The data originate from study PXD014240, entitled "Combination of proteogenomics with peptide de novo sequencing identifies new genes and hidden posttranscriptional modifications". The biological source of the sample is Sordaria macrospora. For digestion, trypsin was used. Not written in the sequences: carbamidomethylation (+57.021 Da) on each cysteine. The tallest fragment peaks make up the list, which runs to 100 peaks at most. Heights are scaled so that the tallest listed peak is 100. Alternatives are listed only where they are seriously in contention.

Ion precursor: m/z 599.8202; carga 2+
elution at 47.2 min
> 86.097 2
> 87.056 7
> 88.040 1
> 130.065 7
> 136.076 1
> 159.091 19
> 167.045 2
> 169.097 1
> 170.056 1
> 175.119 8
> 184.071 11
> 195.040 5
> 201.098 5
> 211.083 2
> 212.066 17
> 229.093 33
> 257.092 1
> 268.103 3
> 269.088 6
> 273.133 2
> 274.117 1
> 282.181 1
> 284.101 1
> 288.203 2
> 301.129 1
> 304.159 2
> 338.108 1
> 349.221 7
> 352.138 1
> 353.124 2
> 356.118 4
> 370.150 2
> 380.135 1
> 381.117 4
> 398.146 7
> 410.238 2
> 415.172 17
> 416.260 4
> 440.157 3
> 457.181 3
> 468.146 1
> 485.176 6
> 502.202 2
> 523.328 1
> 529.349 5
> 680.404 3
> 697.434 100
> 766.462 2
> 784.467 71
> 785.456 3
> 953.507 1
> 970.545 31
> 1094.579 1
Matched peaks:
175.12 → y1
288.20 → y2
416.26 → y3
529.35 → y4
697.43 → y6
349.22 → y6²⁺
784.47 → y7
970.55 → y8
229.09 → b2
415.17 → b3
502.20 → b4
680.40 → y6-NH3
766.46 → y7-H2O
211.08 → b2-H2O
212.07 → b2-NH3
398.15 → b3-NH3
485.18 → b4-NH3
87.06 → a1
201.10 → a2
169.10 → int PA
273.13 → int NW-CO
274.12 → int WS
282.18 → int PAL
301.13 → int NW
410.24 → int PALQ
86.10 → imm. L/I
159.09 → imm. W
Likeliest peptide: NNWSPALQIR - 99%
Monoisotopic mass: 1197.6255 Da
Intensity explained: 84%
Bonds covered: 7 of 9
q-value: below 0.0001
From protein: E2 ubiquitin-conjugating enzyme (SMACR_05013, A0A8S9A2P7)
Location: 92-101
Species: Sordaria macrospora
Observed mass: 1197.626 Da